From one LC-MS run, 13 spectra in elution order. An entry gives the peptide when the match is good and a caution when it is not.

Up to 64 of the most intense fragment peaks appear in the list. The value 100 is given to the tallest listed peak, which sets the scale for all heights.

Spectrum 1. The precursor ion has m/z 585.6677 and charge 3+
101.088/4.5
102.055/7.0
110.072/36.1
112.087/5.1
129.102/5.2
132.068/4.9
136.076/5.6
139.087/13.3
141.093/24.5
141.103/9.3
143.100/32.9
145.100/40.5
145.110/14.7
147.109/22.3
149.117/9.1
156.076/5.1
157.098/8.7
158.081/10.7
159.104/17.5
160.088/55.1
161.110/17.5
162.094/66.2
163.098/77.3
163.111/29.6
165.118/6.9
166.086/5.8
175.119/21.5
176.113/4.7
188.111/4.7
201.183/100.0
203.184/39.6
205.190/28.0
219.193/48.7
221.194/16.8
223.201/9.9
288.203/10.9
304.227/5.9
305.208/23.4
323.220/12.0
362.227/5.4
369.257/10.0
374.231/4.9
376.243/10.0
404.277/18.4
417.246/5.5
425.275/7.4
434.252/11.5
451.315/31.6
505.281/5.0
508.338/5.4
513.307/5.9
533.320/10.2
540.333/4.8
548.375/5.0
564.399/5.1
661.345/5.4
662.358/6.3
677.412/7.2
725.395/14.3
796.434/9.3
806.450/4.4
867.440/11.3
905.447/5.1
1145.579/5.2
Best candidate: [iTRAQ8plex]-VEEQDREIK[iTRAQ8plex] isolated at M+1
Posterior probability: 85%
Other possibilities: anything else, probability 15%
Modified residues: an iTRAQ 8-plex tag on the N-terminus and an iTRAQ 8-plex tag on K9
Formula: C61[13C]14H128N20[15N]2O25
Backbone bonds with an ion: 6 of 8
Species: Homo sapiens
Fragment matches:
ion	m/z
immonium E	102.055
immonium R-NH3	112.087
whole tag	305.208
b1	404.277
y4++	425.275
y1	451.315
b2	533.320
y2	564.399
b3	662.358
b5	905.447

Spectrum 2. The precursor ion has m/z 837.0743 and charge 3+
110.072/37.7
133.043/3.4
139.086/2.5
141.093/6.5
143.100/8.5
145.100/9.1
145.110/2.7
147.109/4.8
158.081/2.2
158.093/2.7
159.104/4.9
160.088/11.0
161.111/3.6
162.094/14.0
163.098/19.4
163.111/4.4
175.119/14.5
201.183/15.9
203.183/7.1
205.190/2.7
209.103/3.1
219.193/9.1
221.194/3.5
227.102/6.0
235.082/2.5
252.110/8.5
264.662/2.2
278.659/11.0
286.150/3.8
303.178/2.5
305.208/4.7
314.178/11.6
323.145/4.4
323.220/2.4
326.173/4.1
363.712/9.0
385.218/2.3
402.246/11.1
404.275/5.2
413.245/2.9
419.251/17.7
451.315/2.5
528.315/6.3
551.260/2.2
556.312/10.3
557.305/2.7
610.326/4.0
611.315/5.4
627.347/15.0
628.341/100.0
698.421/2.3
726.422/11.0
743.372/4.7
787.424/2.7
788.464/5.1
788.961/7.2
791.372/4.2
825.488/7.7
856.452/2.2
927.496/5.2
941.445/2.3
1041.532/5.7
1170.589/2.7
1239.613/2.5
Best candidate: [iTRAQ8plex]-NHAVVC[Carbamidomethyl]QGC[Carbamidomethyl]HNAIDPEVQR isolated at M+1
Posterior probability: 99%
Other possibilities: -
Modified residues: an iTRAQ 8-plex tag on the N-terminus, carbamidomethylation on C6 and carbamidomethylation on C9
Formula: C96[13C]7H166N35[15N]O33S2
Backbone bonds with an ion: 14 of 18
Species: Homo sapiens
Fragment matches:
ion	m/z
immonium H	110.072
immonium C(cam)	133.043
y1-NH3	158.093
y1	175.119
internal-HA	209.103
internal-PE	227.102
internal-HN	252.110
b2++	278.659
y2-NH3	286.150
y2	303.178
b3++	314.178
internal-HNA	323.145
internal-IDP	326.173
b4++	363.712
y3-NH3	385.218
y3	402.246
b5++	413.245
b1	419.251
a2	528.315
b2	556.312
b3-NH3	610.326
y5-NH3	611.315
b3	627.347
y5	628.341
a4	698.421
b4	726.422
y6	743.372
b11++	791.372
b5	825.488
y7	856.452
y8	927.496
y16++	941.445
y9	1041.532
b8	1170.589

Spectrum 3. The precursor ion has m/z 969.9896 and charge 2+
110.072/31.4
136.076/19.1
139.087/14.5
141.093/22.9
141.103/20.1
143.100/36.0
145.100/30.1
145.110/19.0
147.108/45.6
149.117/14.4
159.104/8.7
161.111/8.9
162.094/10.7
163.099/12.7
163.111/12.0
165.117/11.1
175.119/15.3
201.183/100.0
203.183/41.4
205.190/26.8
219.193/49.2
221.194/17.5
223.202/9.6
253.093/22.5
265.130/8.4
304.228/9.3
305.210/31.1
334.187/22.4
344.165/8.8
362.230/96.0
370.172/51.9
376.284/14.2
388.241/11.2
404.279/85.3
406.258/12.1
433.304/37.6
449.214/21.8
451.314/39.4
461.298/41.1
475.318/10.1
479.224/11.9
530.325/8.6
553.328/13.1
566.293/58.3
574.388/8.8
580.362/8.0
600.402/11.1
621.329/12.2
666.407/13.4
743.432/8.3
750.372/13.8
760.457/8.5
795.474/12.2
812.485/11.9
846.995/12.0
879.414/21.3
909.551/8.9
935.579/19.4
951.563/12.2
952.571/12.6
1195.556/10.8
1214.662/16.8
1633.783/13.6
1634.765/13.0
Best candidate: [iTRAQ8plex]-GVC[Carbamidomethyl]EETSGAYEK[iTRAQ8plex] isolated at M+1
Posterior probability: 99%
Other possibilities: -
Modified residues: an iTRAQ 8-plex tag on the N-terminus, carbamidomethylation on C3 and an iTRAQ 8-plex tag on K12
Formula: C68[13C]14H132N20[15N]2O29S
Backbone bonds with an ion: 8 of 11
Species: Homo sapiens
Fragment matches:
ion	m/z
immonium Y	136.076
whole tag	305.210
b1	362.230
a2	433.304
y1	451.314
b2	461.298
y2	580.362
b3	621.329
y3	743.432
b4	750.372
b5	879.414
b9	1195.556

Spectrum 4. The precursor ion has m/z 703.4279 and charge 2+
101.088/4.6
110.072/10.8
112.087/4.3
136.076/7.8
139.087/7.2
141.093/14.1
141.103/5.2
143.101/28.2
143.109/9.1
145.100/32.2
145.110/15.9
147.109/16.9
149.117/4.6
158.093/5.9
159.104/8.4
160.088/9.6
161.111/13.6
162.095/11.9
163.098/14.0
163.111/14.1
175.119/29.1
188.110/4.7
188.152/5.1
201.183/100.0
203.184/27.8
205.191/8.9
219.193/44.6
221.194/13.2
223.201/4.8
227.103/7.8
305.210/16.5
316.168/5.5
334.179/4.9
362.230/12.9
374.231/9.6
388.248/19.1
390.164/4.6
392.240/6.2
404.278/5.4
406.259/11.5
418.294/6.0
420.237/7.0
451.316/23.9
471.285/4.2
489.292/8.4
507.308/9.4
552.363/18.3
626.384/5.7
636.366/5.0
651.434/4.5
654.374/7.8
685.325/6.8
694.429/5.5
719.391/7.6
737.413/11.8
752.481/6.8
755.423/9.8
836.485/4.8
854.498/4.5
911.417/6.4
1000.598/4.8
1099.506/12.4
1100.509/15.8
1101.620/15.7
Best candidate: [iTRAQ8plex]-TTFTVTK[iTRAQ8plex]
Posterior probability: 99%
Other possibilities: -
Modified residues: an iTRAQ 8-plex tag on the N-terminus and an iTRAQ 8-plex tag on K7
Formula: C50[13C]14H108N14[15N]2O18
Backbone bonds with an ion: 6 of 6
Species: Homo sapiens
Fragment matches:
ion	m/z
whole tag	305.210
b1	406.259
y1	451.316
b2-H2O	489.292
b2	507.308
y2	552.363
a3	626.384
b3-H2O	636.366
y3	651.434
b3	654.374
parent-H2O++	694.429
b4-H2O	737.413
y4	752.481
b4	755.423
b5-H2O	836.485
b5	854.498
y6	1000.598

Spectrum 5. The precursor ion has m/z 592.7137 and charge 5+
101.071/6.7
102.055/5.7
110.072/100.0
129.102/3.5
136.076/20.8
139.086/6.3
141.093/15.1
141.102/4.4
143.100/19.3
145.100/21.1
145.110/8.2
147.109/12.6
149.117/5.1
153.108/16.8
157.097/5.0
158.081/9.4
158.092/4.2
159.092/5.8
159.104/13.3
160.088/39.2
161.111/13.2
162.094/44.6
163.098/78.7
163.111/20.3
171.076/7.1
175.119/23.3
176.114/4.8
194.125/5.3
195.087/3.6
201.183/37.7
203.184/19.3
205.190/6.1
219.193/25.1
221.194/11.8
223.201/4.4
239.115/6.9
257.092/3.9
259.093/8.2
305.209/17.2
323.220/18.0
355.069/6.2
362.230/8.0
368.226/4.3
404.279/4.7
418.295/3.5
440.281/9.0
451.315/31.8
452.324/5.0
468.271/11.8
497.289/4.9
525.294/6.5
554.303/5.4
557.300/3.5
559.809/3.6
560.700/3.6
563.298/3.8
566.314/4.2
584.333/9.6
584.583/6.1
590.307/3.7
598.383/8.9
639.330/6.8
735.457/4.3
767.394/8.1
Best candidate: [iTRAQ8plex]-YGNQVSEHTLGTVHTHSAHFK[iTRAQ8plex] isolated at M+1
Posterior probability: 60%
Other possibilities: anything else, probability 40%
Fragment matches:
ion	m/z
immonium Q	101.071
immonium E	102.055
immonium H	110.072
immonium Y	136.076
whole tag	305.209
y3++	368.226
a1	440.281
y1	451.315
b1	468.271
b2	525.294
y7-H2O++	557.300
y7++	566.314
y2	598.383
b3	639.330
y3	735.457
b4	767.394

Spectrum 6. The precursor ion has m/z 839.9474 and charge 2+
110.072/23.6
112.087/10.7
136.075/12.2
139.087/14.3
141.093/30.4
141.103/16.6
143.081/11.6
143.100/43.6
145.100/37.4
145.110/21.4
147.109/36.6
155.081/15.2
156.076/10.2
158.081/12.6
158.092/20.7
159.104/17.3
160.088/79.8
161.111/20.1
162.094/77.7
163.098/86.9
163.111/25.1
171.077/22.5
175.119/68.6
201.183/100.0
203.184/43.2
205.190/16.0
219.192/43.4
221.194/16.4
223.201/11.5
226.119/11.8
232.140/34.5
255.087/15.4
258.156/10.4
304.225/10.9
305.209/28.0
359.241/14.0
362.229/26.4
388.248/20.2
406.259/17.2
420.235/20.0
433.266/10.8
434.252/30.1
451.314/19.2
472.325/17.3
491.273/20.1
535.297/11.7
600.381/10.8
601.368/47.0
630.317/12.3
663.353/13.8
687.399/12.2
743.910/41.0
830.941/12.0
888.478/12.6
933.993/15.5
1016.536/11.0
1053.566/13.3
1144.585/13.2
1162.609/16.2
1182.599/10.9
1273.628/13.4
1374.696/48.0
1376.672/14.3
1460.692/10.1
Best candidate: [iTRAQ8plex]-TEQQTADQ[Deamidated]LLAR
Posterior probability: 95%
Other possibilities: -
Modified residues: an iTRAQ 8-plex tag on the N-terminus and deamidation on Q8
Formula: C63[13C]7H119N20[15N]O26
Backbone bonds with an ion: 8 of 11
Species: Homo sapiens
Fragment matches:
ion	m/z
immonium R-NH3	112.087
y1-NH3	158.092
y1	175.119
y3	359.241
b1	406.259
y4	472.325
b2	535.297
y5	601.368
b3	663.353
parent-H2O++	830.941
y8	888.478
y9	1016.536
y10	1144.585
y11	1273.628

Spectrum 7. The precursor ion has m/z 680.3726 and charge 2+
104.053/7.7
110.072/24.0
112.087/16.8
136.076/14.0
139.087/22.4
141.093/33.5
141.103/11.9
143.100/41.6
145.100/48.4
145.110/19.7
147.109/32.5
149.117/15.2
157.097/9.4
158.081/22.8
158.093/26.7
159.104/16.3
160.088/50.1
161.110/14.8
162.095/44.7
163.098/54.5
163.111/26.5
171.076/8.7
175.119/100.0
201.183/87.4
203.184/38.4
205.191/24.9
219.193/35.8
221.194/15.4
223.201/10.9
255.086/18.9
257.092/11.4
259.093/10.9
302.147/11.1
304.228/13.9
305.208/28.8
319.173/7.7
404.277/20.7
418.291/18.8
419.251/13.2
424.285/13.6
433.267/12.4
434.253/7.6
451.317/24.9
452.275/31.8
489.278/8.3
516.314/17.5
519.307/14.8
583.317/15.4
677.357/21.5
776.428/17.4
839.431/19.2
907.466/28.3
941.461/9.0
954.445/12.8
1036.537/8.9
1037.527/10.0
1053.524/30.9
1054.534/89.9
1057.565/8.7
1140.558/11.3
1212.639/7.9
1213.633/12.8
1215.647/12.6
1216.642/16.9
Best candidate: [iTRAQ8plex]-FMVSTAVGSR isolated at M+1
Posterior probability: 99%
Other possibilities: -
Modified residues: an iTRAQ 8-plex tag on the N-terminus
Formula: C52[13C]7H99N16[15N]O17S
Backbone bonds with an ion: 6 of 9
Species: Homo sapiens
Fragment matches:
ion	m/z
immonium M	104.053
immonium R-NH3	112.087
y1-NH3	158.093
y1	175.119
y3-NH3	302.147
y3	319.173
a1	424.285
y5	489.278
b2	583.317
y7	677.357
y8	776.428
y9	907.466

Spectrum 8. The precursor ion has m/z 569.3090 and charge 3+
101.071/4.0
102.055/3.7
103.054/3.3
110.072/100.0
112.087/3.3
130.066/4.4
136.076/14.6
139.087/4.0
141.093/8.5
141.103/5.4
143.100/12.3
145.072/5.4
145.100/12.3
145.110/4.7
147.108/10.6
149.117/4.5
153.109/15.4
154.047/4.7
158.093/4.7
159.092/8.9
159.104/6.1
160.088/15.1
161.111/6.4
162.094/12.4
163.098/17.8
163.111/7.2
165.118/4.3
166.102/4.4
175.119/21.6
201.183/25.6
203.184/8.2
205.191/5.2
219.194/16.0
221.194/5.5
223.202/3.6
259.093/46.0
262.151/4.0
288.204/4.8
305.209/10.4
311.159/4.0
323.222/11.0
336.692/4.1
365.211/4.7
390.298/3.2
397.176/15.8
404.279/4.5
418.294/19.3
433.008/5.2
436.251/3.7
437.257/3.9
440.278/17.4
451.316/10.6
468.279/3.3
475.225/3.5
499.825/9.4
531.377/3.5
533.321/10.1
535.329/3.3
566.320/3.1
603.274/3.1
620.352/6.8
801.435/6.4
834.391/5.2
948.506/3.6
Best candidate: [iTRAQ8plex]-LDSHFAGLFTHR isolated at M+1
Posterior probability: 65%
Other possibilities: anything else, probability 35%
Fragment matches:
ion	m/z
immonium H	110.072
immonium R-NH3	112.087
y1-NH3	158.093
y1	175.119
whole tag	305.209
a1	390.298
b1	418.294
b2	533.321
b3	620.352
y7	801.435
y8	948.506

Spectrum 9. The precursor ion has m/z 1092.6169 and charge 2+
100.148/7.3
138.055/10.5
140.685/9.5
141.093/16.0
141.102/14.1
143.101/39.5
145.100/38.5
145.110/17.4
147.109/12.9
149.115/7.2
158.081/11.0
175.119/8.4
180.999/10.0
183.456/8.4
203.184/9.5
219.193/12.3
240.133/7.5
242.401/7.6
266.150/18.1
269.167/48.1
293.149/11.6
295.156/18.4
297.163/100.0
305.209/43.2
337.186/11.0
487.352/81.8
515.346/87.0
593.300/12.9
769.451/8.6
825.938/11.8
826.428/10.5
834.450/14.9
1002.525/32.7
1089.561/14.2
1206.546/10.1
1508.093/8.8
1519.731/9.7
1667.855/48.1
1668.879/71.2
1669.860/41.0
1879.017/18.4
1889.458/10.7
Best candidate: [iTRAQ8plex]-LPGVSRSGFSSISVSRSR isolated at M+1
Posterior probability: 35%
Other possibilities: anything else, probability 65%
Fragment matches:
ion	m/z
y1	175.119
a2	487.352
b2	515.346
y16-H2O++	825.938
y16-NH3++	826.428
y16	1668.879

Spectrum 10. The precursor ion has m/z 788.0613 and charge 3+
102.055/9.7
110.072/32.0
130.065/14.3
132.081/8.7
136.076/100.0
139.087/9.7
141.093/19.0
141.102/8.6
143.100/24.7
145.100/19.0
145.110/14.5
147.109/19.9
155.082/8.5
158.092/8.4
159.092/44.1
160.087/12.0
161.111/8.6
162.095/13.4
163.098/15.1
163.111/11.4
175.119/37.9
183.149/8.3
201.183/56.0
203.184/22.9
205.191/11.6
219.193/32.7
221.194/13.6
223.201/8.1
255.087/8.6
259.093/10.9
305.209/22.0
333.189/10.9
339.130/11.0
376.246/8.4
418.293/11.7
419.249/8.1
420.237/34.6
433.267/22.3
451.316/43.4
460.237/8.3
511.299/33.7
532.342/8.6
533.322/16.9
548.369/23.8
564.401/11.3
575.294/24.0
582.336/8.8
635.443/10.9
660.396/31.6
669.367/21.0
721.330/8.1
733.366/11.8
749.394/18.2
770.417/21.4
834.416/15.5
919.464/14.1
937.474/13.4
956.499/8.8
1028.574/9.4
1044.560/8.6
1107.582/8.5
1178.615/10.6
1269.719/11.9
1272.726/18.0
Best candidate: [iTRAQ8plex]-DITDTSIGAYWTSAP[Oxidation]GMVR isolated at M+1
Posterior probability: 90%
Other possibilities: [iTRAQ8plex]-DITDTSIGAYWTSAPGM[Oxidation]VR isolated at M+1, probability 10%
Modified residues: an iTRAQ 8-plex tag on the N-terminus and oxidation on P15
Formula: C96[13C]7H161N26[15N]O34S
Backbone bonds with an ion: 10 of 18
Species: Homo sapiens
Fragment matches (first sequence):
ion	m/z
immonium Y	136.076
y1-NH3	158.092
immonium W	159.092
y1	175.119
whole tag	305.209
b1	420.237
b2	533.322
y5	575.294
y7	733.366
b4	749.394
y8	834.416
b6-H2O	919.464
b6	937.474
b8	1107.582
b9	1178.615

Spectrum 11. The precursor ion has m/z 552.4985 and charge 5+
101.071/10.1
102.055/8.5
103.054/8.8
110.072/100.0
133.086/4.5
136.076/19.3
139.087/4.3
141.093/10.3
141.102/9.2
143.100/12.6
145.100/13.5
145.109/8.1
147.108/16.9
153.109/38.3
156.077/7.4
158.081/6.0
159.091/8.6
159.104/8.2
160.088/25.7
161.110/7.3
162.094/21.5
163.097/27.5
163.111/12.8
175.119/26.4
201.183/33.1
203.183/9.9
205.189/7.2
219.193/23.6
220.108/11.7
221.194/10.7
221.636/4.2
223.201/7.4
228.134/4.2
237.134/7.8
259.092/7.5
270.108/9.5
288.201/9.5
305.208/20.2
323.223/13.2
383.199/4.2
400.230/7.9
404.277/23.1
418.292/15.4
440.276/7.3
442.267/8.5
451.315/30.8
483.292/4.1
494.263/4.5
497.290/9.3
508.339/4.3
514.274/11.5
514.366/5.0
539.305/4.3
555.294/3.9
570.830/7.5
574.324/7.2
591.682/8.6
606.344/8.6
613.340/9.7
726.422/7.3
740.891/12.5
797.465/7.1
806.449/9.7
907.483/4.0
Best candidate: [iTRAQ8plex]-HLISTHFAPGDFQGFALVNPQR isolated at M+2
Posterior probability: 98%
Other possibilities: -
Modified residues: an iTRAQ 8-plex tag on the N-terminus
Formula: C120[13C]7H190N35[15N]O33
Backbone bonds with an ion: 11 of 21
Species: Homo sapiens
Fragment matches:
ion	m/z
immonium Q	101.071
immonium H	110.072
y1	175.119
b1++	221.636
internal-PGD	270.108
y3-NH3	383.199
y3	400.230
b1	442.267
b11+++	494.263
b6++	497.290
y4	514.274
b7++	570.830
b8++	606.344
y5	613.340
y6	726.422
b11++	740.891
y7	797.465

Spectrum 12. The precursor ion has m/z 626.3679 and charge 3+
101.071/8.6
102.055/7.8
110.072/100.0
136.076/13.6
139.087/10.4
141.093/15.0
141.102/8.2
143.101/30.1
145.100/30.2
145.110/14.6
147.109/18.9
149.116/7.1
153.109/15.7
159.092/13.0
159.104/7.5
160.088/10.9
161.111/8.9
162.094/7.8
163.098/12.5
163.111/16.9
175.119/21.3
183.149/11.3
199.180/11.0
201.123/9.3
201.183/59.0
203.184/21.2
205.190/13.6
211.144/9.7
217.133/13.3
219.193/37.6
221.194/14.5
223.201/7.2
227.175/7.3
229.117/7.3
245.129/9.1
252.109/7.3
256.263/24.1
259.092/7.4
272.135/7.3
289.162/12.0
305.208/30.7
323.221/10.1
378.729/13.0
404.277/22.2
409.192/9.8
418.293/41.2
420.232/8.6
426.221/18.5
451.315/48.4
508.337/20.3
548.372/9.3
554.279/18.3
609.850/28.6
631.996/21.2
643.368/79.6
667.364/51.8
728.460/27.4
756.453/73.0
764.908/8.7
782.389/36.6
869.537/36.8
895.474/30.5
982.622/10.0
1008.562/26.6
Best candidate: [iTRAQ8plex]-LE[Dehydrated]NLLLLDLQHNR
Posterior probability: 90%
Other possibilities: -
Modified residues: an iTRAQ 8-plex tag on the N-terminus and dehydration on E2
Formula: C77[13C]7H141N24[15N]O23
Backbone bonds with an ion: 11 of 12
Species: Homo sapiens
Fragment matches:
ion	m/z
immonium Q	101.071
immonium H	110.072
y1	175.119
internal-LL-CO	199.180
internal-LD-CO	201.123
internal-LL	227.175
internal-LD	229.117
internal-HN	252.109
y2-NH3	272.135
y2	289.162
y3-NH3	409.192
b1	418.293
y3	426.221
y4	554.279
b3	643.368
y5	667.364
a4	728.460
b4	756.453
y6	782.389
b5	869.537
y7	895.474
b6	982.622
y8	1008.562

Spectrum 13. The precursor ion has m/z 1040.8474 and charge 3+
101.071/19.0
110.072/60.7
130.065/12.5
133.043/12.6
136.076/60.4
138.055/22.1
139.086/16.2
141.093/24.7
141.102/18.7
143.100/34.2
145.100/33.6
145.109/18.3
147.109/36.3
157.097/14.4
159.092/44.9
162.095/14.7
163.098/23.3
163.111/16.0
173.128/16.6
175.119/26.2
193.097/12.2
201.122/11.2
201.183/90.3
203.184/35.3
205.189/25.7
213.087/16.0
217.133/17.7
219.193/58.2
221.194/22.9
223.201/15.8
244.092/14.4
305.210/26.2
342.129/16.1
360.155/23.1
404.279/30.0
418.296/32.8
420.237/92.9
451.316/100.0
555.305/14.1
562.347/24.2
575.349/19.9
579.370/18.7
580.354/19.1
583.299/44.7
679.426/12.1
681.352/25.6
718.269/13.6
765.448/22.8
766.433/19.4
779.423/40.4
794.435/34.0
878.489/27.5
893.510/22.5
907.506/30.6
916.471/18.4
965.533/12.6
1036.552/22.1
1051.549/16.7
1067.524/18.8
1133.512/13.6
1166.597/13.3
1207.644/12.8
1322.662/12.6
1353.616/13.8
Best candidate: [iTRAQ8plex]-DYPVVSIEDPFDQDDWGAWQK[iTRAQ8plex] isolated at M+2
Posterior probability: 98%
Other possibilities: -
Modified residues: an iTRAQ 8-plex tag on the N-terminus and an iTRAQ 8-plex tag on K21
Formula: C129[13C]14H204N32[15N]2O44
Backbone bonds with an ion: 10 of 20
Species: Homo sapiens
Fragment matches:
ion	m/z
immonium Q	101.071
immonium Y	136.076
immonium W	159.092
whole tag	305.210
internal-EDP	342.129
internal-DPF	360.155
b1	420.237
y1	451.316
a2	555.305
y2-NH3	562.347
y2	579.370
b2	583.299
internal-PFDQDD	718.269
y3	765.448
b4	779.423
b5	878.489
y5	893.510
b8	1207.644
b9	1322.662

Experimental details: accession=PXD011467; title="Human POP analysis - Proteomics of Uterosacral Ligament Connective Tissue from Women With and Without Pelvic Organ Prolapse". The sample was obtained from Homo sapiens. The sample: material: uterosacral ligament connective tissue. enzyme=trypsin. Acquisition was done on Q Exactive.